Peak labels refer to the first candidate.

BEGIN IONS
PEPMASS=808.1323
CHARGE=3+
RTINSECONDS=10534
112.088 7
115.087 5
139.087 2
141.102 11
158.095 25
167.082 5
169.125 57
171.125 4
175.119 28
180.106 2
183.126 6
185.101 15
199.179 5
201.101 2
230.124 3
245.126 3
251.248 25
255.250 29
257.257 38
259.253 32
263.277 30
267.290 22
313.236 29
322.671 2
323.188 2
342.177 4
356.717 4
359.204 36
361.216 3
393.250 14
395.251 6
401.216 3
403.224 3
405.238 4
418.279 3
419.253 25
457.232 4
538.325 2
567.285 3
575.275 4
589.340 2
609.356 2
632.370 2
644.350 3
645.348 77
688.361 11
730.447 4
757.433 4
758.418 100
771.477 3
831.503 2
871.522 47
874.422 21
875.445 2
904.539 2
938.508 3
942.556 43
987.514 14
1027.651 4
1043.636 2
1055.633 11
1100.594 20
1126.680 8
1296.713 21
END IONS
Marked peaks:
| m/z | ion |
|---|---|
| 112.088 | Imm-R-NH3 |
| 158.095 | y1-NH3 |
| 175.119 | y1 |
| 180.106 | y3^2+ |
| 245.126 | y2-NH3 |
| 342.177 | y3-NH3 |
| 359.204 | y3 |
| 419.253 | b1 |
| 538.325 | internal PVLLD |
| 575.275 | y5 |
| 609.356 | internal PVLLDA |
| 645.348 | b3 |
| 688.361 | y6 |
| 871.522 | b5 |
| 874.422 | y8 |
| 942.556 | b6 |
| 987.514 | y9 |
| 1027.651 | a7 |
| 1055.633 | b7 |
| 1100.594 | y10 |
| 1126.680 | b8 |
| 1296.713 | y12 |
Possible identities:
#1 [+304.2071]-NPEILAIAPVLLDALTDPSR	0.99
Mods: a TMTpro tag on the N-terminus
Mass error: -2.2 ppm
Cleavages seen: 13 of 19
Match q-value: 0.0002
Order taken from the database: P2-E3, P9-V10, D13-A14, T16-D17, P18-S19

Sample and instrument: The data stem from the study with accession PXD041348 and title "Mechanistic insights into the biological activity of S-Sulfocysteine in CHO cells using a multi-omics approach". Sample source (organism): Cricetulus griseus. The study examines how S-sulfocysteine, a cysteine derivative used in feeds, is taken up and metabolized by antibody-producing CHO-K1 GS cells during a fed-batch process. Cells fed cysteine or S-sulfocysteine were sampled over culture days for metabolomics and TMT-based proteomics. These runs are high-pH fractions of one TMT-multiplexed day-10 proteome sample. Sample details: run type: fraction series; strain: CHO-K1 GS; material: cells; extract: tryptic peptides, high pH reversed-phase fraction; fraction: fraction 3. The peptides come from proteins digested with trypsin. The instrument was timsTOF Pro.